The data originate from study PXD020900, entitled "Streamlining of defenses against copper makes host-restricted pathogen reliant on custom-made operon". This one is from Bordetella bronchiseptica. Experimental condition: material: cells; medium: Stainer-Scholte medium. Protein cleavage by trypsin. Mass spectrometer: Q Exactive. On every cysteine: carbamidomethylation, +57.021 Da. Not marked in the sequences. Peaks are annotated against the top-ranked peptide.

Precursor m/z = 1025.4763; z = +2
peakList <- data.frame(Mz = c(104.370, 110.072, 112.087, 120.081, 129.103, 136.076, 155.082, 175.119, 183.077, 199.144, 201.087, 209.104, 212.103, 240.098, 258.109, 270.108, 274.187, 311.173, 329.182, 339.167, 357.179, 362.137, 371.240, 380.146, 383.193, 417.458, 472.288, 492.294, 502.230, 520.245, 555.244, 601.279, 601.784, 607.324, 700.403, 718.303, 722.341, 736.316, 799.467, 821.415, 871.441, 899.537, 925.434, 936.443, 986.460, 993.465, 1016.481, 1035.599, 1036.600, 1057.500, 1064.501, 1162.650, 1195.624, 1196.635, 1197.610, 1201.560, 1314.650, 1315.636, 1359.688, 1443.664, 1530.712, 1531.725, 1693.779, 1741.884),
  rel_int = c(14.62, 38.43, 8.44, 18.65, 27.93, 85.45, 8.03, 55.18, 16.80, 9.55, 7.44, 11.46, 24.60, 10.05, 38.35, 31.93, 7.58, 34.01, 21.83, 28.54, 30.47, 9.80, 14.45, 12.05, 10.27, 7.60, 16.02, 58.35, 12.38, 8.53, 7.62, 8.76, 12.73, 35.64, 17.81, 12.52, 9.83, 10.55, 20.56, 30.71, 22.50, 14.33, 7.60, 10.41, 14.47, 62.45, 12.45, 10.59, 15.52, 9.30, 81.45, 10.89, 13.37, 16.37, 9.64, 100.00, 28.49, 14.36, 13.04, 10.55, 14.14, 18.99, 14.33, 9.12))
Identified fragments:
ion	m/z
imm(H)	110.072
imm(R-NH3)	112.087
imm(F)	120.081
imm(Y)	136.076
y1	175.119
b2-H2O	183.077
b2	201.087
int(HA)	209.104
b3-H2O	240.098
b3	258.109
y2	274.187
a4	329.182
b4-H2O	339.167
b4	357.179
int(YSE-H2O)	362.137
int(YSE)	380.146
y4	492.294
b5-H2O	502.230
b5	520.245
y11(2+)	601.279
y11(2+) isotope	601.784
y5	607.324
b7-H2O	718.303
y6	722.341
b7	736.316
y7	821.415
y17(2+)	925.434
y8	936.443
b9	986.460
y9	993.465
p-H2O(2+)	1016.481
b10	1057.500
y10	1064.501
y11	1201.560
y12	1314.650
b14	1443.664
y14	1530.712
y14 isotope	1531.725
y15	1693.779
Putative peptide: EAGVYSEIHAGDVDDAFVR
Certainty: 0.99
Modified residues: none | Molecular formula: C89H132N24O32 | Backbone bonds with an ion: 15 of 18 | Protein: GMP synthase [glutamine-hydrolyzing] (guaA, Q7WK13) | Residues: 24-42